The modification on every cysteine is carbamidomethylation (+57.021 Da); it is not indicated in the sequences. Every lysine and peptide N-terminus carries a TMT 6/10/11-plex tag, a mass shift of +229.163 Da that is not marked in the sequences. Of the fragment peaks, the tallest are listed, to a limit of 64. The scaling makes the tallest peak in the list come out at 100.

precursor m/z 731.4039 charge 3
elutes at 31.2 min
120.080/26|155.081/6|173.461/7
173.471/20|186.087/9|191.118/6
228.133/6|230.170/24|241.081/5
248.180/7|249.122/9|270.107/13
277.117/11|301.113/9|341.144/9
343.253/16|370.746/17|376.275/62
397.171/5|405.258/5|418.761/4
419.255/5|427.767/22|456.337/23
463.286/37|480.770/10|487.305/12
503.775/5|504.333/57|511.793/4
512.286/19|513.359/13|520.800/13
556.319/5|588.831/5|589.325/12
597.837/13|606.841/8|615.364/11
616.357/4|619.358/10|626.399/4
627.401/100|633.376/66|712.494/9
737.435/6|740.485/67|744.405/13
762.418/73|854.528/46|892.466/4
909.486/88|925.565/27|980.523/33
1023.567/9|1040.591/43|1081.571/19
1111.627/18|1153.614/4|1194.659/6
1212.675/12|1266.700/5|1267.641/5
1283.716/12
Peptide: ILGNLNADATAFEEQK 0.99
Elemental formula: C91[13C]8H160N22[15N]2O31
Error: +0.4 ppm
Explained intensity: 76%
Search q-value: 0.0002
Protein: Aspartate-semialdehyde dehydrogenase (CTHT_0014710, G0S1T1)
Position in protein: 219-234
Neutral mass: 2191.190 Da
Residues the ladder does not order: none
Peak identities:
627.401: b4
909.486: y5
762.418: y4
740.485: b5
633.376: y3
376.275: y1
504.333: y2
854.528: b6
1040.591: b8
980.523: y6
925.565: b7
120.080: F immonium
230.170: tag ion
456.337: b2
1081.571: y7
1111.627: b9
343.253: b1
513.359: b3
744.405: y4-H2O
487.305: y2-NH3
1283.716: b11
1212.675: b10
615.364: y3-H2O
277.117: internal FE
712.494: a5
249.122: internal FE-CO
1023.567: b8-NH3
186.087: internal NA
301.113: internal NAD
1194.659: b10-H2O
228.133: internal NL
1267.641: y9
892.466: y5-NH3

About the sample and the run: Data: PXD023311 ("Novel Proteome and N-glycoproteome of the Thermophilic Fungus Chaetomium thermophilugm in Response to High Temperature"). Sample from Thermochaetoides thermophila. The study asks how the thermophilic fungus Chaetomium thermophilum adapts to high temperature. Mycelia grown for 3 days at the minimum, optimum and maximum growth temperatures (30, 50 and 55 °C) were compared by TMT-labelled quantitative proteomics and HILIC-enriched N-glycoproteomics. Digestion enzyme: trypsin. How were the spectra acquired? On Q Exactive Plus, using HCD.